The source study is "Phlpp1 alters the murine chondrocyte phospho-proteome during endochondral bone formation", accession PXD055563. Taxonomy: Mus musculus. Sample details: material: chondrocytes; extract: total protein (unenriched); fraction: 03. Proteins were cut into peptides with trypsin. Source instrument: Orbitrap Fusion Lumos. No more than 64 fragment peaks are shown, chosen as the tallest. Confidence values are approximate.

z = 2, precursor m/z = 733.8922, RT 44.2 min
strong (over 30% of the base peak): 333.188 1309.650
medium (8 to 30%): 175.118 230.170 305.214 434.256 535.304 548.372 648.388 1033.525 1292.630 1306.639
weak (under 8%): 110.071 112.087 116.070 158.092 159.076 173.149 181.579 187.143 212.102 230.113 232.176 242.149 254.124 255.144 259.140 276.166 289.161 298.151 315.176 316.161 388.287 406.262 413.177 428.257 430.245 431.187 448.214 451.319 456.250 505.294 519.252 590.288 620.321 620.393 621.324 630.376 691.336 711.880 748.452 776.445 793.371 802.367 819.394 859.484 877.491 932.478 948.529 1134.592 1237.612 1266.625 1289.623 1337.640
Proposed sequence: [TMTpro]-ETLQTAADGTR - 99%
Mods: a TMTpro tag on the N-terminus
Formula: C54[13C]7H104N16[15N]2O23
Monoisotopic mass: 1465.7697 Da
Share of listed intensity explained: 51%
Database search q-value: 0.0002
From protein: Proliferation marker protein Ki-67 (Mki67, E9PVX6)
Neutral mass: 1465.770 Da
Residues whose order the peaks leave open: none
Peak assignments: y3 (333.188); y1 (175.118); b1 (434.256); y10 (1033.525); intact tag (305.214); b2 (535.304); b3 (648.388); y9 (932.478); b4 (776.445); y1-NH3 (158.092); a1 (406.262); y3-NH3 (316.161); y4-NH3 (431.187); y4 (448.214); y5 (519.252); y8 (819.394); y6 (590.288); b8 (1134.592); b5 (877.491); y7 (691.336); a3 (620.393); b6 (948.529); imm(R-NH3) (112.087); y3-H2O (315.176); a4 (748.452); b5-H2O (859.484); internal-QT-H2O (212.102); internal-QT (230.113); b3-H2O (630.376); internal-GT (159.076); y2-NH3 (259.140); y8-NH3 (802.367); y2 (276.166); internal-LQ (242.149)